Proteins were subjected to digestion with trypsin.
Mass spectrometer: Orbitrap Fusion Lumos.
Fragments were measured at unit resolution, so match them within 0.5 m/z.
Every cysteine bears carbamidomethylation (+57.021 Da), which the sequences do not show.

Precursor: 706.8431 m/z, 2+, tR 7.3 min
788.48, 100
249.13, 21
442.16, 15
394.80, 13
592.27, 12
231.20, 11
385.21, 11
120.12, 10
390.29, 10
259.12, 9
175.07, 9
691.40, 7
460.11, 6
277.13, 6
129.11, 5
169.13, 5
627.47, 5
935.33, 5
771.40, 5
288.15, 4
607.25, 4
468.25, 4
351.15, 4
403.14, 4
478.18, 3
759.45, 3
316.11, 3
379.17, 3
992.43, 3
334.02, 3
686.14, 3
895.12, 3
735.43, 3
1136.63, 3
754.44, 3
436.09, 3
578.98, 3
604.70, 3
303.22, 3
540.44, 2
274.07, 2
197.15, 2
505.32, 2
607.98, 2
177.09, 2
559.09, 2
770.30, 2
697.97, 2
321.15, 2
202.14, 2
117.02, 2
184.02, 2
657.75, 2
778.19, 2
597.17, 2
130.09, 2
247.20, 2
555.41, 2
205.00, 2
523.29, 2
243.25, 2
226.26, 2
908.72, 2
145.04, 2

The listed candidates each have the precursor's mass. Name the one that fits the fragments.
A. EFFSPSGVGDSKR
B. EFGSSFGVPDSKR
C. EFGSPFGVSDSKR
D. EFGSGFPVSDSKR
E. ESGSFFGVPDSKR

Choose D, EFGSGFPVSDSKR. Matching b and y ions: 9 for A, 11 for B, 13 for C, 17 for D and 7 for E.

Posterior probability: 99%
Annotated peaks:
immonium F	120.12
y1	175.07
a2	249.13
b2-H2O	259.12
b2	277.13
y2	303.22
b3-H2O	316.11
b3	334.02
y3	390.29
y7^2	394.80
b4-H2O	403.14
b5-H2O	460.11
y8^2	468.25
b5	478.18
y4	505.32
y10^2	540.44
y5	592.27
b6-H2O	607.25
y6	691.40
precursor-H2O^2	697.97
y7-NH3	771.40
y7	788.48
y9	992.43
y11	1136.63